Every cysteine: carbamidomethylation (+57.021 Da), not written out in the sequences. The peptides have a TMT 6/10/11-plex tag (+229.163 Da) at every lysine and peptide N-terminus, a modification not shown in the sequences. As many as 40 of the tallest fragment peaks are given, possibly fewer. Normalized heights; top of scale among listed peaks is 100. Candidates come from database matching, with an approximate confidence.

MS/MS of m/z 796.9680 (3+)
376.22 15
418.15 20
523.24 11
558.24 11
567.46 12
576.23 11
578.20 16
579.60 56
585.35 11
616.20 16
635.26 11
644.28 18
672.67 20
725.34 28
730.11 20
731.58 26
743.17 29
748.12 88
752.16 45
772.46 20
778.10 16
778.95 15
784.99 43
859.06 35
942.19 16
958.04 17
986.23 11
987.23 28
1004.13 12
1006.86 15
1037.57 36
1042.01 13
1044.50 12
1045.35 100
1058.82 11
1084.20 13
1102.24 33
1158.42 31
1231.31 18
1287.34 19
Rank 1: FS(ph)GEEGEIEDDES(ph)GTENR
Confidence in the match: 0.85
Other contenders: FS(ph)GEEGEIEDDESGT(ph)ENR (0.15)
Positional isomers that this scan does not fully resolve.
Mods: phosphorylation on S2 and phosphorylation on S13
Theoretical neutral mass: 2387.8882 Da
Error: -2.5 ppm
Intensity explained: 47%
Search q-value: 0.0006
Protein: Thyroid hormone receptor-associated protein 3 (THRAP3, Q9Y2W1)
Residues: 927-944
Species: Homo sapiens
Measured neutral mass: 2387.882 Da
Labelled peaks, assuming the first: [(1045.35, "b7"), (1102.24, "y9"), (1158.42, "b8"), (743.17, "y6"), (987.23, "y8"), (730.11, "b4"), (672.67, "y11++"), (418.15, "y3"), (1287.34, "b9"), (1231.31, "y10"), (644.28, "b9++"), (958.04, "y17-H3PO4++"), (616.20, "y10++"), (1006.86, "y17++"), (1042.01, "b16-H2O++"), (986.23, "b15++"), (1058.82, "b17-H3PO4++"), (523.24, "b7++"), (558.24, "y5-H2O"), (635.26, "b9-H2O++"), (576.23, "y5")]

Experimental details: Taxon: Homo sapiens. Sample details: strain: HEK293T; material: cells; extract: phosphopeptide enrichment (Fe-NTA); fraction: 1. Enzyme used for proteolysis: trypsin. Data were collected with CID fragmentation on Orbitrap Fusion Lumos. Fragment masses are of low resolution, good to about 0.5 m/z.